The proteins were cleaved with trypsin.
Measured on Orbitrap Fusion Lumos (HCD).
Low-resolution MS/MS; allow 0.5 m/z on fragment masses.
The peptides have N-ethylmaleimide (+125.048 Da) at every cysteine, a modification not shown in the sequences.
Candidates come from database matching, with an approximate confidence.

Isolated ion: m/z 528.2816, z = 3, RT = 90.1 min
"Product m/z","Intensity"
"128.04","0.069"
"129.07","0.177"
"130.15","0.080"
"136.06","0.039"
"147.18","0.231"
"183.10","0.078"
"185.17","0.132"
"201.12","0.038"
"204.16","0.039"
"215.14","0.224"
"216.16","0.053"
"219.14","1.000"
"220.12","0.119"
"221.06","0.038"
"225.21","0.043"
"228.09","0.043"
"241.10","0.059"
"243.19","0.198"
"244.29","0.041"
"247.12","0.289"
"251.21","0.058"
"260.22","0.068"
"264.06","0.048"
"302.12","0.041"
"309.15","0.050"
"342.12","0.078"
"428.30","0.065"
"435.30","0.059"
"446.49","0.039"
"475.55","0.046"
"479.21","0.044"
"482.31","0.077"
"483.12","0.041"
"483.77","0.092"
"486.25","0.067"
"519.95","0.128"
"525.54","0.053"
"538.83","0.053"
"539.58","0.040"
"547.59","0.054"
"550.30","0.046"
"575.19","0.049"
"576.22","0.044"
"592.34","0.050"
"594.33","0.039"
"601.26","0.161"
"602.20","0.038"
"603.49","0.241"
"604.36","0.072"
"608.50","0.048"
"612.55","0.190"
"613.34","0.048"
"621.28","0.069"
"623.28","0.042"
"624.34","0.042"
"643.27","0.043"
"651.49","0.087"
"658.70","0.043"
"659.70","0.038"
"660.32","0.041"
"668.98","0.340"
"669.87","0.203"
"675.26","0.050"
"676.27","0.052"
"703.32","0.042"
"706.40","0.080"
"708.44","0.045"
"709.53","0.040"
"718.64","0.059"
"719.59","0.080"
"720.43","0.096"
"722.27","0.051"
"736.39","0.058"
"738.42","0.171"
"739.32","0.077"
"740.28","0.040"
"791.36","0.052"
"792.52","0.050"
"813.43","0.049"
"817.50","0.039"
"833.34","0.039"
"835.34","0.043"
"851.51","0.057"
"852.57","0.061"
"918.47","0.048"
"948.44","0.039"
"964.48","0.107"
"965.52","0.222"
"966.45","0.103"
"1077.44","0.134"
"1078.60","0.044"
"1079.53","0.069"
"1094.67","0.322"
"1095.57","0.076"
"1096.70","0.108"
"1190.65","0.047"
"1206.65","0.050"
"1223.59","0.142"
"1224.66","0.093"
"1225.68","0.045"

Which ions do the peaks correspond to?
219.14 -> a2 | 668.98 -> y10 2+ | 1094.67 -> y8 | 247.12 -> b2 | 603.49 -> y9-H2O 2+ | 147.18 -> y1 | 965.52 -> y7 | 243.19 -> y2-NH3 | 612.55 -> y9 2+ | 129.07 -> y1-H2O | 738.42 -> y5 | 601.26 -> y4 | 1223.59 -> y9 | 964.48 -> b8-H2O | 966.45 -> y7 13C | 720.43 -> y5-H2O | 1224.66 -> y9 13C | 739.32 -> y5 13C | 1095.57 -> y8 13C | 260.22 -> y2 | 851.51 -> y6 | 602.20 -> y4 13C

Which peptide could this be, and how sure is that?
FVIEENLHCIIK (secure)

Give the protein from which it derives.
Nuclear cap-binding protein subunit 1 (NCBP1, Q09161, Homo sapiens), residues 312 to 323 (not unique: other genes encoding it, 1).

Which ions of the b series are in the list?
b2.